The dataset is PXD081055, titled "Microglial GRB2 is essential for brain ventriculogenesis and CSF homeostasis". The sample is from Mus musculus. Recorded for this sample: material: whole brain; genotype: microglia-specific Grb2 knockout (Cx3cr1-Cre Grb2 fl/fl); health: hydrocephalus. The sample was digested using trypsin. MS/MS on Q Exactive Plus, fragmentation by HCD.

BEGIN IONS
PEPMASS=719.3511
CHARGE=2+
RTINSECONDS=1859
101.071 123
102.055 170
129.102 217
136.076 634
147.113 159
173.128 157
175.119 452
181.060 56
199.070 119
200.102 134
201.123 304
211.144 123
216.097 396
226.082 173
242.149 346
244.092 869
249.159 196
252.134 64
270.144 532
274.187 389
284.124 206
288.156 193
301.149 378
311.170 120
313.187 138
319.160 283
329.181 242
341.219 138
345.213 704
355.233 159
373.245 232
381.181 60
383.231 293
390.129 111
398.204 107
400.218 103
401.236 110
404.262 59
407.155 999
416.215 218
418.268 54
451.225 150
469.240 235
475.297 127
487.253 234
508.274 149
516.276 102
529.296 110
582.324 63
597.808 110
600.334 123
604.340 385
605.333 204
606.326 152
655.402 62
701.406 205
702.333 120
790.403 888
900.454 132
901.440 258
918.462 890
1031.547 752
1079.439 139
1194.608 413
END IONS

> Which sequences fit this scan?
1. NEYLQADEATKR: very high

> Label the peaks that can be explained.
{"imm(Q)": 101.07, "imm(E)": 102.06, "imm(Y)": 136.08, "y1": 175.12, "int(QA)": 200.10, "a2": 216.10, "b2-H2O": 226.08, "int(LQ)": 242.15, "b2": 244.09, "int(LQA)": 313.19, "b3-NH3": 390.13, "y3": 404.26, "b3": 407.16, "y8-NH3++": 451.23, "y4": 475.30, "y9++": 516.28, "y10++": 597.81, "y5": 604.34, "y6-NH3": 702.33, "y7": 790.40, "y8-H2O": 900.45, "y8-NH3": 901.44, "y8": 918.46, "y9": 1031.55, "y10": 1194.61}

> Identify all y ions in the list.
y1, y3, y4, y5, y7, y8, y9 and y10.